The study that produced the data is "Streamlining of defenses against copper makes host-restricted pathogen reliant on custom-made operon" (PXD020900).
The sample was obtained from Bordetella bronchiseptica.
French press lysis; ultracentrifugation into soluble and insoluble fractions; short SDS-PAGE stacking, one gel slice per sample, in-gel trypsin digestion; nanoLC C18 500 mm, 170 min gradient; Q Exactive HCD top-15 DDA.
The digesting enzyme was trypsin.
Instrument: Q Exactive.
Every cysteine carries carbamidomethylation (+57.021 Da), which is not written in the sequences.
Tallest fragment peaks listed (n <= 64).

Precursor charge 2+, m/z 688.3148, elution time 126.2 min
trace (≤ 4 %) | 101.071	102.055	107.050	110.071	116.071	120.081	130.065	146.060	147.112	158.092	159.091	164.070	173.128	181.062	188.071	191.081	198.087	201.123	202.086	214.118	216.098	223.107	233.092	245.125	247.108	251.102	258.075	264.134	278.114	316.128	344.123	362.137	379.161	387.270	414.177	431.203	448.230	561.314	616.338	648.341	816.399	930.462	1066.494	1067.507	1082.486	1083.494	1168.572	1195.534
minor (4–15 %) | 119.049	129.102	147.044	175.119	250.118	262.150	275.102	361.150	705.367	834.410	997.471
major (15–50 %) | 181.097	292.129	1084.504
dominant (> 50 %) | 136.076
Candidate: YQSYEGSLWSR
Match confidence: very high, 99%
Monoisotopic mass: 1374.6204 Da
Error: -3.9 ppm
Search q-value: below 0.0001
Source protein: Ribonucleoside-diphosphate reductase (L490_4198, A0ABR4RHX3)
Location: 715-725
Organism: Bordetella bronchiseptica
Precursor neutral mass: 1374.615 Da
Residues the ladder does not order: Y1-Q2
Matched peaks: 101.071: imm. Q; 102.055: imm. E; 136.076: imm. Y; 158.092: y1-NH3; 159.091: imm. W; 173.128: internal SL-CO; 175.119: y1; 198.087: internal QS-H2O; 201.123: internal SL; 216.098: internal QS; 223.107: internal SY-CO; 233.092: internal SY-H2O; 245.125: y2-NH3; 251.102: internal SY; 262.150: y2; 264.134: a2; 275.102: b2-NH3; 292.129: b2; 361.150: b3-H2O; 362.137: b3-NH3; 379.161: b3; 431.203: y3-NH3; 448.230: y3; 561.314: y4; 648.341: y5; 705.367: y6; 816.399: y7-H2O; 834.410: y7; 997.471: y8; 1066.494: y9-H2O; 1067.507: y9-H2O isotope; 1084.504: y9; 1195.534: y10-NH3